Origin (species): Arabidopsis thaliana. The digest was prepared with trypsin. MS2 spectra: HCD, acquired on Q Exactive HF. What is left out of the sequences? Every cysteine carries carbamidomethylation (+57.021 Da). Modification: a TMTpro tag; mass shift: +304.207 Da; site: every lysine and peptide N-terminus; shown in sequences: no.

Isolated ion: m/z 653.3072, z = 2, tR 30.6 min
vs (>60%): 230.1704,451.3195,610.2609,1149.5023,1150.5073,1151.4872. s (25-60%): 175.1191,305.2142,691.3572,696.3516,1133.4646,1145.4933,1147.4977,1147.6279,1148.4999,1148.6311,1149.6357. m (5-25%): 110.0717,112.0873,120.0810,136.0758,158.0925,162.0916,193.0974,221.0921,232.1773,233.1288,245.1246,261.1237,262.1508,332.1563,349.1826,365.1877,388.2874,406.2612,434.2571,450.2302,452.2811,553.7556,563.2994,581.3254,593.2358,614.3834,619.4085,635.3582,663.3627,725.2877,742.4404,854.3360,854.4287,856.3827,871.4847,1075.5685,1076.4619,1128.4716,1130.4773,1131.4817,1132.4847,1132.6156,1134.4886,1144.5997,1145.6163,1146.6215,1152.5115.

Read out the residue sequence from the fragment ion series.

In neutral form, the 2+ precursor at m/z 653.3072 has a mass of 1304.600 Da.

Here is the y series, read from the C-terminus and starting from water plus a proton (19.018):
y1 175.1191: +156.1013 = R
y2 262.1508: +87.0317 = S
y3 349.1826: +87.0318 = S
y4 450.2302: +101.0476 = T
y5 610.2609: +160.0307 = C(+57.02)
y6 725.2877: +115.0268 = D
y7 854.3360: +129.0483 = E
Difference between MH+ and the last y ion: 451.27 = F with the terminal +304.21

Beginning at a proton (1.007), read the b ions from the N-terminus:
b1 452.2811: +451.2738 = F with the terminal +304.21
b2 581.3254: +129.0443 = E
b3 696.3516: +115.0262 = D
b4 856.3827: +160.0311 = C(+57.02)

The peptide matched here is FEDCTSSR; its mass is calculated as 1304.599 Da.

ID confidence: confident
Annotation: 610.2609 (y5); 175.1191 (y1); 305.2142 (intact tag); 696.3516 (b3); 725.2877 (y6); 158.0925 (y1-NH3); 452.2811 (b1); 581.3254 (b2); 112.0873 (Imm-R-NH3); 245.1246 (y2-NH3); 349.1826 (y3); 856.3827 (b4); 262.1508 (y2); 854.3360 (y7); 593.2358 (y5-NH3); 450.2302 (y4); 120.0810 (Imm-F); 332.1563 (y3-NH3)